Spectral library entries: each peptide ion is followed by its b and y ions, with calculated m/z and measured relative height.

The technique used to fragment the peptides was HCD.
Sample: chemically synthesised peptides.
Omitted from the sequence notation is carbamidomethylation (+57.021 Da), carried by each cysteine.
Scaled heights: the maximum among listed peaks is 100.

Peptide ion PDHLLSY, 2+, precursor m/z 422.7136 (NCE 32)
182.081	100	y(1)
213.087	2	b(2)
232.119	2	b(4)^2
269.113	48	y(2)
288.661	2	b(5)^2
332.177	5	b(6)^2
350.146	77	b(3)
463.230	51	b(4)
576.314	12	b(5)
663.346	6	b(6)

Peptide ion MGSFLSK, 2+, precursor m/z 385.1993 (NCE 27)
147.113	5	y(1)
189.069	9	b(2)
234.145	20	y(2)
276.101	2	b(3)
347.229	10	y(3)
494.297	6	y(4)
581.329	16	y(5)
638.351	100	y(6)

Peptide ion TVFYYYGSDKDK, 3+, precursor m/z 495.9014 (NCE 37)
147.113	13	y(1)
201.123	61	b(2)
262.140	29	y(2)
348.192	10	b(3)
390.235	45	y(3)
406.693	6	y(7)^2
488.225	6	y(8)^2
505.262	16	y(4)
592.294	16	y(5)
649.315	100	y(6)
812.378	90	y(7)
975.442	68	y(8)
1138.505	10	y(9)

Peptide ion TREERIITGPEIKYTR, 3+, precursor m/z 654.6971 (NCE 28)
175.119	75	y(1)
336.675	50	b(5)^2
453.756	25	y(7)^2
641.841	100	b(11)^2
680.409	50	y(5)
723.925	25	y(12)^2
762.431	25	b(13)^2
788.446	50	y(13)^2
852.968	50	y(14)^2

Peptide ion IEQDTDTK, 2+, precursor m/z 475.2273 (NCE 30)
147.113	27	y(1)
243.134	51	b(2)
248.160	30	y(2)
579.262	23	y(5)
707.321	79	y(6)
836.363	100	y(7)

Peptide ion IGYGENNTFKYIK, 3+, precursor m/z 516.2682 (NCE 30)
147.113	23	y(1)
171.113	16	b(2)
260.197	28	y(2)
423.260	12	y(3)
457.261	2	y(7)^2
514.282	8	y(8)^2
551.355	6	y(4)
578.803	7	y(9)^2
607.314	51	y(10)^2
688.846	33	y(11)^2
698.424	8	y(5)
700.846	2	b(12)^2
717.357	100	y(12)^2
799.471	6	y(6)
913.514	7	y(7)
1027.557	11	y(8)
1156.600	4	y(9)
1213.621	12	y(10)
1287.600	6	b(11)

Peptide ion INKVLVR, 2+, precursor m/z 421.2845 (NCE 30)
175.119	21	y(1)
228.134	20	b(2)
274.187	9	y(2)
307.721	21	y(5)^2
356.229	21	b(3)
364.742	65	y(6)^2
387.271	57	y(3)
455.298	9	b(4)
486.340	100	y(4)
568.382	1	b(5)
614.435	86	y(5)
728.478	49	y(6)

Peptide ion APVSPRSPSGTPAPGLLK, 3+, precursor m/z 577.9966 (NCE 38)
147.113	29	y(1)
169.097	56	b(2)
260.197	34	y(2)
264.181	3	y(5)^2
268.166	57	b(3)
348.226	9	y(7)^2
355.198	4	b(4)
373.281	6	y(3)
430.302	6	y(4)
519.272	4	b(11)^2
527.355	100	y(5)
567.799	5	b(12)^2
598.392	12	y(6)
603.317	3	b(13)^2
608.352	2	b(6)
689.396	16	y(14)^2
695.445	33	y(7)
732.912	39	y(15)^2
782.446	25	y(16)^2
830.973	3	y(17)^2
853.514	3	y(9)
879.468	1	b(9)
936.490	6	b(10)
1037.537	22	b(11)
1124.631	3	y(12)
1134.590	7	b(12)
1205.627	6	b(13)

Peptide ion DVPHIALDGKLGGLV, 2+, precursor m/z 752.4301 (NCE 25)
449.214	9	b(4)
562.298	14	b(5)
596.856	6	y(12)^2
633.336	6	b(6)
643.414	6	y(7)
645.382	100	y(13)^2
693.891	14	b(14)^2
694.917	6	y(14)^2
746.420	6	b(7)
758.441	6	y(8)
861.446	3	b(8)
871.525	6	y(9)
942.562	20	y(10)
1055.646	9	y(11)

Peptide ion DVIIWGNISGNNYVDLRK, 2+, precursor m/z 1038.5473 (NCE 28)
215.103	23	b(2)
328.187	100	b(3)
416.298	23	y(3)
441.271	31	b(4)
531.325	15	y(4)
627.350	8	b(5)
630.393	8	y(5)
725.376	15	y(13)^2
818.416	62	y(14)^2
874.958	38	y(15)^2
911.499	15	b(8)
931.500	31	y(16)^2
1078.564	23	y(9)
1165.596	69	y(10)
1278.680	15	y(11)
1392.723	15	y(12)
1449.745	92	y(13)
1635.824	77	y(14)
1748.908	15	y(15)

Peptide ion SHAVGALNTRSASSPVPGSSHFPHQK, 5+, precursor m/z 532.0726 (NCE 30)
147.113	4	y(1)
225.098	18	b(2)
275.171	4	y(2)
296.135	11	b(3)
374.521	20	y(10)^3
395.204	8	b(4)
412.230	4	y(3)
452.225	2	b(5)
484.241	4	y(8)^2
509.283	16	y(4)
512.752	8	y(9)^2
523.262	10	b(6)
547.789	2	b(11)^2
561.278	100	y(10)^2
583.307	7	b(12)^2
610.812	2	y(11)^2
626.823	12	b(13)^2
636.346	3	b(7)
656.352	9	y(5)
659.339	1	y(12)^2
670.339	38	b(14)^2
718.866	2	b(15)^2
750.389	2	b(8)
768.400	3	b(16)^2
793.410	2	y(6)
967.474	2	y(8)
1024.496	3	y(9)
1121.549	1	y(10)

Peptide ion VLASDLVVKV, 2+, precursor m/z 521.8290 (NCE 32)
118.086	3	y(1)
213.160	53	b(2)
246.181	26	y(2)
284.197	6	b(3)
345.250	20	y(3)
444.318	7	y(4)
472.295	2	y(9)^2
486.256	36	b(5)
557.402	7	y(5)
599.340	8	b(6)
672.429	6	y(6)
698.408	6	b(7)
759.461	22	y(7)
830.498	100	y(8)
943.582	22	y(9)

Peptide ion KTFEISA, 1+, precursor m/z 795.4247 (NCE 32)
177.087	13	y(2)
230.150	14	b(2)
290.171	19	y(3)
377.218	18	b(3)
506.261	67	b(4)
566.282	9	y(5)
619.345	100	b(5)
706.377	21	b(6)

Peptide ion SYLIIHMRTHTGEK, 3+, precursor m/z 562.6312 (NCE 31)
147.113	9	y(1)
251.103	42	b(2)
276.155	2	y(2)
333.177	5	y(3)
364.187	17	b(3)
434.225	7	y(4)
477.271	2	b(4)
480.240	6	y(8)^2
548.769	30	y(9)^2
605.311	53	y(10)^2
661.854	62	y(11)^2
672.331	2	y(6)
718.396	100	y(12)^2
770.390	2	b(13)^2
799.927	4	y(13)^2
828.432	2	y(7)
959.473	6	y(8)
1096.532	4	y(9)
1209.616	2	y(10)